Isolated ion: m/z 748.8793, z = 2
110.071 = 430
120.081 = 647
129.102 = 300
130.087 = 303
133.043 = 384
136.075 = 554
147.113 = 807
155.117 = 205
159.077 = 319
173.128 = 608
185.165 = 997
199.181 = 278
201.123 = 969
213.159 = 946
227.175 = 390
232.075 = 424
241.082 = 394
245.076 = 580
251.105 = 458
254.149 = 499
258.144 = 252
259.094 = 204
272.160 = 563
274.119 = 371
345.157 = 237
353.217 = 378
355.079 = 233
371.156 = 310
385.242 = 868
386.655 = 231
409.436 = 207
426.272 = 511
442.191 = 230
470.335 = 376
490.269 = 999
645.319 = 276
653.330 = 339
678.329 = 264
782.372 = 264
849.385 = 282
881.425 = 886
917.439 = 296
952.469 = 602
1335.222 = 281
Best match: SLAC(+57.02)LAVEYPM(+15.99)VK
Estimated probability: 0.70
Close rivals: SLAC(+57.02)LAVEYP(+15.99)MVK (0.25)
Protein match: Phosducin (Pdc, Q9QW08)
Species: Mus musculus
Explained peaks, assuming the first:
110.071 = 430 <unknown>
120.081 = 647 <unknown>
129.102 = 300 <y1-H2O>
130.087 = 303 <y1-NH3>
133.043 = 384 <immonium C(cam)>
136.075 = 554 <immonium Y>
147.113 = 807 <y1>
155.117 = 205 <unknown>
159.077 = 319 <unknown>
173.128 = 608 <a2>
185.165 = 997 <unknown>
199.181 = 278 <unknown>
201.123 = 969 <b2>
213.159 = 946 <unknown>
227.175 = 390 <unknown>
232.075 = 424 <unknown>
241.082 = 394 <unknown>
245.076 = 580 <unknown>
251.105 = 458 <unknown>
254.149 = 499 <b3-H2O>
258.144 = 252 <unknown>
259.094 = 204 <unknown>
272.160 = 563 <b3>
274.119 = 371 <unknown>
345.157 = 237 <LAC(+57.02) internal>
353.217 = 378 <unknown>
355.079 = 233 <unknown>
371.156 = 310 <unknown>
385.242 = 868 <unknown>
386.655 = 231 <unknown>
409.436 = 207 <unknown>
426.272 = 511 <y4-CH4SO>
442.191 = 230 <unknown>
470.335 = 376 <unknown>
490.269 = 999 <y4>
645.319 = 276 <unknown>
653.330 = 339 <y5>
678.329 = 264 <unknown>
782.372 = 264 <y6>
849.385 = 282 <unknown>
881.425 = 886 <unknown>
917.439 = 296 <unknown>
952.469 = 602 <y8>
1335.222 = 281 <unknown>

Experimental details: In terms of species, the sample is from Mus musculus. Conditions of this sample: material: retina; genotype: wild type; health: healthy; time: postnatal day 38; setting: dark rearing to postnatal day 28, then cyclic light rearing for 9 days; sex: female. Cleavage enzyme: trypsin. Tandem mass spectra were obtained on Q Exactive by means of HCD fragmentation.